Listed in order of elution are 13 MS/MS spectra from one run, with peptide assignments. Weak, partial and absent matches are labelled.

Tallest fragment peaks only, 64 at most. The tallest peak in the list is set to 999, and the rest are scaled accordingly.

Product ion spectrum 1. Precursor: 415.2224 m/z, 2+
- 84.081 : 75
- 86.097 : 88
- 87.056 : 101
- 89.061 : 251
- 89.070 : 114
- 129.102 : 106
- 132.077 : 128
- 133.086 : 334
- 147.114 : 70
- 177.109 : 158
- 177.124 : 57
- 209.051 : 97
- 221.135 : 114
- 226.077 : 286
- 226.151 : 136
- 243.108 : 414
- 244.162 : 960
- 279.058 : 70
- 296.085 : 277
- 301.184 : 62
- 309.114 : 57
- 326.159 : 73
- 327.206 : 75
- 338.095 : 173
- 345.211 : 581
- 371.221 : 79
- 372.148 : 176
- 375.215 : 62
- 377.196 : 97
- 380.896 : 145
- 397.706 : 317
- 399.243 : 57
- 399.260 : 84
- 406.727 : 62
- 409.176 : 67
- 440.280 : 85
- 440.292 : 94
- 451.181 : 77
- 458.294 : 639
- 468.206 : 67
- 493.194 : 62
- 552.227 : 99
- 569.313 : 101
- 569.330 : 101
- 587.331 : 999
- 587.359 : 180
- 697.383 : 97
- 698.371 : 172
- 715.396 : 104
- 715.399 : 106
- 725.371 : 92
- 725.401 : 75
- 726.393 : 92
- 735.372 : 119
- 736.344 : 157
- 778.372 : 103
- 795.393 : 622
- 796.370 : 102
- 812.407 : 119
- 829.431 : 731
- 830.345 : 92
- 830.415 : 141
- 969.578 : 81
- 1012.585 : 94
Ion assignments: 147.11 = y1; 244.16 = y2; 345.21 = y3; 458.29 = y4; 587.33 = y5; 715.40 = y6; 243.11 = b2; 372.15 = b3; 129.10 = y1-H2O; 327.21 = y3-H2O; 440.29 = y4-H2O; 221.14 = y4-NH3++; 569.33 = y5-H2O; 697.38 = y6-H2O; 698.37 = y6-NH3; 226.08 = b2-NH3; 468.21 = b4-NH3; 87.06 = a1; 829.43 = precursor; 84.08 = imm. K-NH3; 86.10 = imm. L/I
Best match: NQEITPK
Match confidence: 0.99
Other contenders: none in contention
Chemical formula: C35H60N10O13
Mass error: -4.7 ppm
Intensity explained: 52%

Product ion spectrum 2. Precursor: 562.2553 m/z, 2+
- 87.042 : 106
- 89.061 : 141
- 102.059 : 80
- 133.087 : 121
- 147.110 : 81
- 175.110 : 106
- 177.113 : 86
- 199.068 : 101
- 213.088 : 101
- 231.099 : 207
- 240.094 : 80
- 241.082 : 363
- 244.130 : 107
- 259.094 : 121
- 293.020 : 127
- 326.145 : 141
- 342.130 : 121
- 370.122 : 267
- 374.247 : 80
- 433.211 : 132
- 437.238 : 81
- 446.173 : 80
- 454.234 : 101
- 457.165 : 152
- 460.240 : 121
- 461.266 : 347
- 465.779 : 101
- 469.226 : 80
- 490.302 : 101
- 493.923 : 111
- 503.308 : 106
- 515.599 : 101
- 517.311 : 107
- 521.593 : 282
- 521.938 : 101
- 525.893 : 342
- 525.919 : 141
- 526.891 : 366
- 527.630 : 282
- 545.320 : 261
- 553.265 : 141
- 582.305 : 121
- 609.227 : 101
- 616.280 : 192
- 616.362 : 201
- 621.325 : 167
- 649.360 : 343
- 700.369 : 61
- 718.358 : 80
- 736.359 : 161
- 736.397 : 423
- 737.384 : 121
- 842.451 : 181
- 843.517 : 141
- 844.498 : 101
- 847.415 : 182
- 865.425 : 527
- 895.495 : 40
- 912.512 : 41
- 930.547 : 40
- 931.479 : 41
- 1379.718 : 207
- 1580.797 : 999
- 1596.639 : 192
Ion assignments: 147.11 = y1; 374.25 = y3; 461.27 = y4; 649.36 = y6; 736.40 = y7; 865.43 = y8; 433.21 = y8++; 259.09 = b2; 244.13 = y2-NH3; 847.42 = y8-H2O; 241.08 = b2-H2O; 370.12 = b3-H2O; 457.17 = b4-H2O; 231.10 = a2
Best match: EEESSTSLNK
Match confidence: 0.99
Other contenders: none in contention
Chemical formula: C44H74N12O22
Mass error: -7.1 ppm
Intensity explained: 31%

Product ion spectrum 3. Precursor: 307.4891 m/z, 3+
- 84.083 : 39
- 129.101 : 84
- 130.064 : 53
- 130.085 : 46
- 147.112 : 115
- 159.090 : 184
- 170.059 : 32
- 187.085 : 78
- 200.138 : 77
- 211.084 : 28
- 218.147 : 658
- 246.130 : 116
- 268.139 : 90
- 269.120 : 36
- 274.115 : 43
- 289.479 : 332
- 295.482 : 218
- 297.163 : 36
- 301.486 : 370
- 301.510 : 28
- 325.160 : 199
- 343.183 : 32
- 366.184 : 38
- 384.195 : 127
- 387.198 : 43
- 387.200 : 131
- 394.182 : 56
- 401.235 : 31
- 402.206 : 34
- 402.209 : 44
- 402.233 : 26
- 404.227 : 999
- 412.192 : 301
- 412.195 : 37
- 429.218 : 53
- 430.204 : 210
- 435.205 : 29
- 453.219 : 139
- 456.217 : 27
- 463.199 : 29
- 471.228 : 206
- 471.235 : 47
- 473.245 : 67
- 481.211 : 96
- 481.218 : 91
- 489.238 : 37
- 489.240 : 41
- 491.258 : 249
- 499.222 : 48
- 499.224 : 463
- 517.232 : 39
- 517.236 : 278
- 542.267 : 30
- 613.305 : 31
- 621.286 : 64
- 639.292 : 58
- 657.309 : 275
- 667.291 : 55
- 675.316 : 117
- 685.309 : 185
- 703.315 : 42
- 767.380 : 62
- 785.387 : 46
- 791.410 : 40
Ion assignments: 147.11 = y1; 218.15 = y2; 404.23 = y3; 491.26 = y4; 246.13 = y4++; 791.41 = y7; 430.20 = b4; 517.24 = b5; 703.32 = b6; 129.10 = y1-H2O; 130.09 = y1-NH3; 200.14 = y2-H2O; 387.20 = y3-NH3; 473.25 = y4-H2O; 268.14 = b2-H2O; 269.12 = b2-NH3; 325.16 = b3-H2O; 412.20 = b4-H2O; 499.22 = b5-H2O; 685.31 = b6-H2O; 402.21 = a4; 489.24 = a5; 675.32 = a6; 301.49 = precursor-H2O+++; 274.12 = int SW; 159.09 = imm. W
Best match: ERGSSWAK
Match confidence: 0.99
Other contenders: none in contention
Chemical formula: C39H61N13O13
Mass error: -6.2 ppm
Intensity explained: 62%

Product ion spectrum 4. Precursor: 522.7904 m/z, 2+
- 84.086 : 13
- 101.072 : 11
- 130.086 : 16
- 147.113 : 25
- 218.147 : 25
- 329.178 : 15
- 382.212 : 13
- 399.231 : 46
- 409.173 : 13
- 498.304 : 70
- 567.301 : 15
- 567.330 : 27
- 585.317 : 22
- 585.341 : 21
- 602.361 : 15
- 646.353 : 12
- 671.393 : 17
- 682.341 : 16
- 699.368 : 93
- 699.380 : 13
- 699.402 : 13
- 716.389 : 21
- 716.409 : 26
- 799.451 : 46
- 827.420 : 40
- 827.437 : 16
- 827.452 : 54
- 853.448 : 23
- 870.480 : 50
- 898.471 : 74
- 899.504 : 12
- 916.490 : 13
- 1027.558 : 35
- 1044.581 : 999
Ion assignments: 147.11 = y1; 218.15 = y2; 646.35 = y6; 399.23 = b3; 498.30 = b4; 585.34 = b5; 699.38 = b6; 827.44 = b7; 898.47 = b8; 130.09 = y1-NH3; 329.18 = y3-NH3; 870.48 = y8-H2O; 382.21 = b3-NH3; 567.33 = b5-H2O; 682.34 = b6-NH3; 1044.58 = precursor; 101.07 = imm. Q
Best match: RLEVSNQAK
Match confidence: 0.99
Other contenders: none in contention
Chemical formula: C43H77N15O15
Mass error: -5.8 ppm
Intensity explained: 75%

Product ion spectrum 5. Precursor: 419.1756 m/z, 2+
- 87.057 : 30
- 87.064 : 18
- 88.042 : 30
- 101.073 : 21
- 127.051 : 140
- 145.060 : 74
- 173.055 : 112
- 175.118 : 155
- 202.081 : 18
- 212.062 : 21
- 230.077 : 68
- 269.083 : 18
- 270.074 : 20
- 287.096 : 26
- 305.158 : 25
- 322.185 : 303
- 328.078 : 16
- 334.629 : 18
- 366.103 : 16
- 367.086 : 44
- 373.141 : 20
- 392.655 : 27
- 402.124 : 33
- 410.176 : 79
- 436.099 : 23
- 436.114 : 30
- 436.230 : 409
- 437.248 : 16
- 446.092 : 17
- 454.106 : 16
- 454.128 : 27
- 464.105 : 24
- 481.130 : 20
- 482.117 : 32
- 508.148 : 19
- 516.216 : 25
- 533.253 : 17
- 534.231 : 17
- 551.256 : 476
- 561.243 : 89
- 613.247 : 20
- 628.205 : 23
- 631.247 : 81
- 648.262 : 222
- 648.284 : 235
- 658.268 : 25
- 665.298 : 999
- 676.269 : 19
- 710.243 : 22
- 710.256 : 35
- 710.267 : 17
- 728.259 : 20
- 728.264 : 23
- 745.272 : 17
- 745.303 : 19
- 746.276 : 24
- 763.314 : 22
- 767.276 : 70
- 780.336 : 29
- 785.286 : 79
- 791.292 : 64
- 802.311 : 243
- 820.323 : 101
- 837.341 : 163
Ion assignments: 175.12 = y1; 322.19 = y2; 436.23 = y3; 551.26 = y4; 665.30 = y5; 173.06 = b2; 287.10 = b3; 402.12 = b4; 305.16 = y2-NH3; 534.23 = y4-NH3; 269.08 = b3-H2O; 270.07 = b3-NH3; 145.06 = a2; 410.18 = precursor-H2O++; 837.34 = precursor; 202.08 = int DN-CO; 230.08 = int DN
Best match: GDNDNFR
Match confidence: 0.99
Other contenders: none in contention
Chemical formula: C33H48N12O14
Mass error: -5.5 ppm
Intensity explained: 58%

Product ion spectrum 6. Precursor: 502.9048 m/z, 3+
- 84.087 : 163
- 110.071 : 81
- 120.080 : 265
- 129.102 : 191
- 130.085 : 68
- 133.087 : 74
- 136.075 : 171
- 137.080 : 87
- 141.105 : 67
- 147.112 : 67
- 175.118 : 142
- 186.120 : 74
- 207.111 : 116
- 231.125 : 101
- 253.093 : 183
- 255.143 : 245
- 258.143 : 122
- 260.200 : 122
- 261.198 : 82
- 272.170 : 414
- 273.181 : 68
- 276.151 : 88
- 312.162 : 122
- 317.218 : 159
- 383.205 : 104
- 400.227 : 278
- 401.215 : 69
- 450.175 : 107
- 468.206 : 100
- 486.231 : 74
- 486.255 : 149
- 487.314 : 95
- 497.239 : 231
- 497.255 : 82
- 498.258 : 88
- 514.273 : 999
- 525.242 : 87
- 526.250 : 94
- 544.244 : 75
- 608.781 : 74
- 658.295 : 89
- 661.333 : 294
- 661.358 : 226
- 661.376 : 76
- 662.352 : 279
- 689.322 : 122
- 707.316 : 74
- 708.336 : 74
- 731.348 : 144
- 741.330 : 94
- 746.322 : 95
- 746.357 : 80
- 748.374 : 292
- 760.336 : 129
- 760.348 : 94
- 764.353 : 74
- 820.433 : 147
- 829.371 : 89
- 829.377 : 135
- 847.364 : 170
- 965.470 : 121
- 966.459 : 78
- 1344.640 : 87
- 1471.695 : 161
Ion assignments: 175.12 = y1; 272.17 = y2; 400.23 = y3; 514.27 = y4; 661.33 = y5; 748.37 = y6; 544.24 = b4; 658.30 = b6; 255.14 = y2-NH3; 383.21 = y3-NH3; 731.35 = y6-NH3; 526.25 = b4-H2O; 741.33 = b7-H2O; 497.24 = precursor-NH3+++; 253.09 = int HD; 110.07 = imm. H; 120.08 = imm. F; 136.08 = imm. Y
Best match: YKHDGGTSFNQPR
Match confidence: 0.98
Other contenders: none in contention
Chemical formula: C65H95N21O21
Mass error: -5.7 ppm
Intensity explained: 46%

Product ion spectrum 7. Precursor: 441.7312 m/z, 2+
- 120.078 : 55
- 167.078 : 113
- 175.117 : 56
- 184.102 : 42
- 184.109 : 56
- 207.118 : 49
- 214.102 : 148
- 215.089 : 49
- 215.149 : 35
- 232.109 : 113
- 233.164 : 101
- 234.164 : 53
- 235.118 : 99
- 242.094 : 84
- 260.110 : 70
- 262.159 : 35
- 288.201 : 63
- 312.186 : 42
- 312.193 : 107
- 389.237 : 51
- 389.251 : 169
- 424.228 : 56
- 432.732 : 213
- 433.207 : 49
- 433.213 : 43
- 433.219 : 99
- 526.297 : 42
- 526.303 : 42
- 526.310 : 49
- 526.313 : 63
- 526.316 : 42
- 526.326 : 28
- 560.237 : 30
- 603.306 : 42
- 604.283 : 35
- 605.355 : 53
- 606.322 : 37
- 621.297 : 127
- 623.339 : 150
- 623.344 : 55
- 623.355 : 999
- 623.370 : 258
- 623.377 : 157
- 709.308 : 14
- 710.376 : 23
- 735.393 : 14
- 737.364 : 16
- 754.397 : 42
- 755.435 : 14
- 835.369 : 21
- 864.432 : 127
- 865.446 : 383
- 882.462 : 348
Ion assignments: 175.12 = y1; 288.20 = y2; 389.25 = y3; 526.31 = y4; 623.36 = y5; 312.19 = y5++; 754.40 = y6; 260.11 = b2; 605.36 = y5-H2O; 737.36 = y6-NH3; 242.09 = b2-H2O; 232.11 = a2; 432.73 = precursor-H2O++; 433.22 = precursor-NH3++; 882.46 = precursor
Best match: QMPHTLR
Match confidence: 0.99
Other contenders: none in contention
Chemical formula: C37H63N13O10S
Mass error: -7.1 ppm
Intensity explained: 46%

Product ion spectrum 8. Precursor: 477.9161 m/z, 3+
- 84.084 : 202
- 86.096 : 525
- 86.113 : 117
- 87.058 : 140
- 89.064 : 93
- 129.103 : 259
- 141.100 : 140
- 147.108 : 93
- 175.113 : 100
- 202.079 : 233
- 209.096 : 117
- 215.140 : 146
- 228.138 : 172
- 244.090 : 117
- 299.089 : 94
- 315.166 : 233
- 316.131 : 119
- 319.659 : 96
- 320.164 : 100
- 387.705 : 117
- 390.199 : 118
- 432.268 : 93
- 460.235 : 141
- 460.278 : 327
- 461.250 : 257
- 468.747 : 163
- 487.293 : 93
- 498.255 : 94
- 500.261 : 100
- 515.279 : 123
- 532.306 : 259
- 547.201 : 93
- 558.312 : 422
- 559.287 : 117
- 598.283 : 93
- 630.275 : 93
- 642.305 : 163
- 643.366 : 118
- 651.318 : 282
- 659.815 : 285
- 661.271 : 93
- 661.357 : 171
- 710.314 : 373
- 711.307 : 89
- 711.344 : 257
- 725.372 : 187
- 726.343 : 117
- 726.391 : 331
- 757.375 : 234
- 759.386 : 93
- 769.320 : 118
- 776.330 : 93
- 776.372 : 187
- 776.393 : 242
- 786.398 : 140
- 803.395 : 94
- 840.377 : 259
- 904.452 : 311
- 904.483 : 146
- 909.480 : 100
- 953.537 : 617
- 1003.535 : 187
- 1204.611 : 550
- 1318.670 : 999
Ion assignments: 390.20 = y3; 661.36 = y6; 776.37 = y7; 904.48 = y8; 1003.54 = y9; 559.29 = y10++; 1204.61 = y11; 1318.67 = y12; 228.14 = b2; 315.17 = b3; 129.10 = y1-H2O; 651.32 = y12-NH3++; 86.10 = imm. L/I
Best match: INSNVKDGTINEK
Match confidence: 0.99
Other contenders: none in contention
Chemical formula: C59H102N18O23
Mass error: -7.0 ppm
Intensity explained: 31%

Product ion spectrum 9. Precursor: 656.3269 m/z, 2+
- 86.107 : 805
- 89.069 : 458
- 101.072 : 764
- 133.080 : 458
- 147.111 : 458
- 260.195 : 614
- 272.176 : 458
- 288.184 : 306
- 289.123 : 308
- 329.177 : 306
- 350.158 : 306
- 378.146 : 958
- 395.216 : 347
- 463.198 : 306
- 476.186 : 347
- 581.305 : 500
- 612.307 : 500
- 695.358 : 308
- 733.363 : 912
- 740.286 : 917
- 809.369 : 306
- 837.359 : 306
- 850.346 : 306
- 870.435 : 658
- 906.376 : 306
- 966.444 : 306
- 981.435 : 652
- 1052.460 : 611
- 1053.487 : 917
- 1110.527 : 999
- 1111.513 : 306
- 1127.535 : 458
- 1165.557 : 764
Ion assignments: 147.11 = y1; 260.20 = y2; 733.36 = y6; 870.44 = y7; 1127.54 = y9; 837.36 = b7; 1052.46 = b9; 1165.56 = b10; 1110.53 = y9-NH3; 612.31 = y10-NH3++; 906.38 = b8-H2O; 809.37 = a7; 101.07 = imm. Q
Best match: ALQEHEESQIK
Match confidence: 0.98
Other contenders: none in contention
Chemical formula: C55H90N16O21
Mass error: -5.6 ppm
Intensity explained: 44%

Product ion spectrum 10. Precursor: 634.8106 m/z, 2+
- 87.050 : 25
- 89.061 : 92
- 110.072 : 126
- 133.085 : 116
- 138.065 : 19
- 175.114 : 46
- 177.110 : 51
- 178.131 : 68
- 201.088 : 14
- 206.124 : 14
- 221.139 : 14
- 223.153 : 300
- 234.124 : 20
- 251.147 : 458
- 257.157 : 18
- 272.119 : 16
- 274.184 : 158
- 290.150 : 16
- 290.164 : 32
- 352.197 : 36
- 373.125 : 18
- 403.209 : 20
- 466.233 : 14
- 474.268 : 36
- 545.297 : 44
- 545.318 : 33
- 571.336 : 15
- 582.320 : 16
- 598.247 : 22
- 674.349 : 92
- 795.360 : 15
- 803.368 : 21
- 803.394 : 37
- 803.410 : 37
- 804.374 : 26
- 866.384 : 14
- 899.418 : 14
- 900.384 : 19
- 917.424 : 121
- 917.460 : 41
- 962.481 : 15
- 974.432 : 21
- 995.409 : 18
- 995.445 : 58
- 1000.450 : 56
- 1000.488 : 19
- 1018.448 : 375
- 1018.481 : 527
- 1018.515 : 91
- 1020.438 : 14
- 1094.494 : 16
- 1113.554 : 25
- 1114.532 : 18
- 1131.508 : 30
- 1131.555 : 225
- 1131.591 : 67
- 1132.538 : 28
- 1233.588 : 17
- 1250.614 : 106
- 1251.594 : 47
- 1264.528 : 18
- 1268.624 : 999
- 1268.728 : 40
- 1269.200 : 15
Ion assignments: 175.11 = y1; 274.18 = y2; 474.27 = y4; 545.30 = y5; 674.35 = y6; 803.39 = y7; 917.42 = y8; 1018.48 = y9; 1131.56 = y10; 251.15 = b2; 352.20 = b3; 466.23 = b4; 795.36 = b7; 866.38 = b8; 995.45 = b9; 1094.49 = b10; 257.16 = y2-NH3; 899.42 = y8-H2O; 900.38 = y8-NH3; 1000.49 = y9-H2O; 1113.55 = y10-H2O; 1114.53 = y10-NH3; 223.15 = a2; 110.07 = imm. H
Best match: HLTNEEAAEVR
Match confidence: 0.99
Other contenders: none in contention
Chemical formula: C52H85N17O20
Mass error: -7.1 ppm
Intensity explained: 47%

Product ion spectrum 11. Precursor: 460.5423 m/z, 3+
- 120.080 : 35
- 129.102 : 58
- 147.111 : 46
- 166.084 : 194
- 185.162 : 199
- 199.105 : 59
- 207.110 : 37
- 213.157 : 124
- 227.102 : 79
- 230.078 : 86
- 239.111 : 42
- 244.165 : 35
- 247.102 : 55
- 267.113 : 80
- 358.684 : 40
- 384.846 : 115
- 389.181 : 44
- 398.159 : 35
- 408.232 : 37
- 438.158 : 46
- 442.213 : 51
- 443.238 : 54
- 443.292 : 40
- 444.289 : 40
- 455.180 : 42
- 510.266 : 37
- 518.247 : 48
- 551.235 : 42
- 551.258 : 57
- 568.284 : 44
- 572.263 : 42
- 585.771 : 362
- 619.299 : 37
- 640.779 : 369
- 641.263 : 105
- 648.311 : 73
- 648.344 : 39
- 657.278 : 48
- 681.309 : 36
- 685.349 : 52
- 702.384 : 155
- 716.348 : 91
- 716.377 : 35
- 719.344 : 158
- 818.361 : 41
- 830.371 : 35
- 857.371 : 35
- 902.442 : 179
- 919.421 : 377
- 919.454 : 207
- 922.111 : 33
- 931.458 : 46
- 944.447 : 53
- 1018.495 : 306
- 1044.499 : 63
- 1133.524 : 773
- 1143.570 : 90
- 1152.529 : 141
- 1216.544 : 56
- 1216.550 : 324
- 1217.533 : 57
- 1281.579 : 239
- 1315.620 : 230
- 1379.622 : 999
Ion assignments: 702.38 = y5; 931.46 = y7; 1018.50 = y8; 1133.52 = y9; 640.78 = y10++; 443.24 = y3-NH3; 1216.55 = y10-CH4SO; 1379.62 = precursor
Best match: VM[Oxidation]DSNDLERER
Match confidence: 0.98
Other contenders: none in contention
Chemical formula: C53H90N18O23S
Mass error: -7.0 ppm
Intensity explained: 39%

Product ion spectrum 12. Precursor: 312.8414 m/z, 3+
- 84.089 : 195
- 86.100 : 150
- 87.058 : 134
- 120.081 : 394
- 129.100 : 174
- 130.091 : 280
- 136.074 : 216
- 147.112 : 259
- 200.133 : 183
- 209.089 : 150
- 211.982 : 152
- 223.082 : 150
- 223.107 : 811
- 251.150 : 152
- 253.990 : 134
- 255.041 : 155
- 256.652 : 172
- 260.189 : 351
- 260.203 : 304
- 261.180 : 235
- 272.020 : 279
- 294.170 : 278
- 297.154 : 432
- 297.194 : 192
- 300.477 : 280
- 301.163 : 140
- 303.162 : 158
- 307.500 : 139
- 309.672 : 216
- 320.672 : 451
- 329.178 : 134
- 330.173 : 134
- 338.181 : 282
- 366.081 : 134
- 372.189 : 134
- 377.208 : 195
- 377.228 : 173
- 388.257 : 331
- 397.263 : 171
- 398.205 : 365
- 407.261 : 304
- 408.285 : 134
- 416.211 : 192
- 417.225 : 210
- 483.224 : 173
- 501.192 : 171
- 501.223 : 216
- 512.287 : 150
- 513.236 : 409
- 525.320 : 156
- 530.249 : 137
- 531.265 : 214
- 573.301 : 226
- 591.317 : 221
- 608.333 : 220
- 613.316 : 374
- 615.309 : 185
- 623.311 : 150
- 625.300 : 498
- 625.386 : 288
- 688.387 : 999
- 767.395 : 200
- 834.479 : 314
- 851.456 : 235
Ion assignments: 147.11 = y1; 407.26 = y3; 608.33 = y5; 329.18 = b3; 416.21 = b4; 530.25 = b5; 129.10 = y1-H2O; 398.21 = b4-H2O; 120.08 = imm. F
Best match: KAESNFLK
Match confidence: 0.80
Other contenders: none of these (confidence 0.20)

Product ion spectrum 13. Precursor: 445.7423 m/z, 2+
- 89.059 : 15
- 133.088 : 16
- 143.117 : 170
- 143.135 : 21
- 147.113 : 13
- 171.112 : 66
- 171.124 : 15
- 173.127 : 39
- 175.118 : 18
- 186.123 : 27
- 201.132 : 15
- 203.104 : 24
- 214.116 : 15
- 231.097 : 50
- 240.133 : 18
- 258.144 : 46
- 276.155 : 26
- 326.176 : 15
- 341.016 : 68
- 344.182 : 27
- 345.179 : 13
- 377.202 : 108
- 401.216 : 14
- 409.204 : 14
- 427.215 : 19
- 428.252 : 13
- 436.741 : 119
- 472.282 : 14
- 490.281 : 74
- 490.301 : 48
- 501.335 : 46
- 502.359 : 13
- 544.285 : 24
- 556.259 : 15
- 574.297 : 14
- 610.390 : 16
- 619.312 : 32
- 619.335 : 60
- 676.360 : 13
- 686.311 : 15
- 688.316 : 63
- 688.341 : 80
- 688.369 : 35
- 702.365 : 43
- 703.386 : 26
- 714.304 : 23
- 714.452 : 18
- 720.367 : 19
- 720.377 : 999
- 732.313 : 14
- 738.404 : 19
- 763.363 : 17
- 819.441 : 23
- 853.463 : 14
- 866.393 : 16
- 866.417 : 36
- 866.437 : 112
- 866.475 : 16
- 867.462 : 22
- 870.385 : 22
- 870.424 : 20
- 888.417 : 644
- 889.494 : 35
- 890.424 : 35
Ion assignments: 147.11 = y1; 276.16 = y2; 377.20 = y3; 490.28 = y4; 619.34 = y5; 720.38 = y6; 819.44 = y7; 171.11 = b2; 258.14 = y2-H2O; 472.28 = y4-H2O; 702.37 = y6-H2O; 401.22 = y7-H2O++; 143.12 = a2; 436.74 = precursor-H2O++; 203.10 = int TE-CO; 231.10 = int TE; 344.18 = int TEL
Best match: AVTELTEK
Match confidence: 0.99
Other contenders: none in contention
Chemical formula: C38H67N9O15
Mass error: -6.3 ppm
Intensity explained: 50%

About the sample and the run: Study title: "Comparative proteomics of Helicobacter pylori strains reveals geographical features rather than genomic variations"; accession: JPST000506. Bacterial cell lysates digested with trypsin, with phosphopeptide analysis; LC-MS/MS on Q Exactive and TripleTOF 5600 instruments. Sample details: organism: Helicobacter pylori. Peptides were generated by digestion with trypsin.